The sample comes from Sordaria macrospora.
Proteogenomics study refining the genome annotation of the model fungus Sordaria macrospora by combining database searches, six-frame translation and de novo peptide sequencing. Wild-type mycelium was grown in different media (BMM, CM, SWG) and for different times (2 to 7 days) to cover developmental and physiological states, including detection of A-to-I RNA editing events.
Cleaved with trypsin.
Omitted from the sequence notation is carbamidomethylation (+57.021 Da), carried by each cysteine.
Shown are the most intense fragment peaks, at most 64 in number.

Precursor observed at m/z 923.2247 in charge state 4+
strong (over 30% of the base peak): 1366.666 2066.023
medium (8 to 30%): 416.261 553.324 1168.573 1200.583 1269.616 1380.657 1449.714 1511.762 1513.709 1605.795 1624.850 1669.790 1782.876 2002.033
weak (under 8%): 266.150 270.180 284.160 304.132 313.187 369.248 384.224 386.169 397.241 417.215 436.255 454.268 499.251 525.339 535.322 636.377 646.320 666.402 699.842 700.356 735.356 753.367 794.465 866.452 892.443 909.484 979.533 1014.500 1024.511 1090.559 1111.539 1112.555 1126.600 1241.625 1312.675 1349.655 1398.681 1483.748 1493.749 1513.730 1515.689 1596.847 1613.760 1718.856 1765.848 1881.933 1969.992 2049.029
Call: IAQADFPDRWPTLLPSVLGVM[Oxidation]PTGSDDQLHGALR (prob. 0.99)
Modified residues: oxidation on M21
Molecular formula: C164H257N45O50S
Calculated monoisotopic mass: 3688.8672 Da
Mass error: +0.7 ppm
Explained intensity: 86%
Bond coverage: 23 of 33
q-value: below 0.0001
Protein match: Importin N-terminal domain-containing protein (SMACR_04697, A0A8S8ZN91)
Location: 120-153
Protein's organism: Sordaria macrospora
Observed mass: 3688.870 Da
Order not shown by the fragments: I1-Q3, P7-R9, P11-T12, P15-S16, G19-V20, G31-R34
Fragment matches:
mz,ion
416.261,y4
553.324,y5
666.402,y6
794.465,y7
909.484,y8
1024.511,y9
1111.539,y10
1168.573,y11
1269.616,y12
1366.666,y13
1513.709,y14
1669.790,y16
1782.876,y17
1881.933,y18
2066.023,y20
313.187,b3
384.224,b4
499.251,b5
646.320,b6
1014.500,b9
1200.583,b10
1398.681,b12
699.842,b12^2
1511.762,b13
1624.850,b14
1349.655,y13-17
1449.714,y14-64
1605.795,y16-64
1765.848,y17-17
2002.033,y20-64
2049.029,y20-17
1380.657,b12-18
1493.749,b13-18
1596.847,a14
266.150,int PSV-18
270.180,int VLG
284.160,int PSV
304.132,int GVM[Oxidation]
369.248,int VLGV
386.169,int AQAD
417.215,int LGVM[Oxidation]
454.268,int PSVLG
753.367,int PDRWPT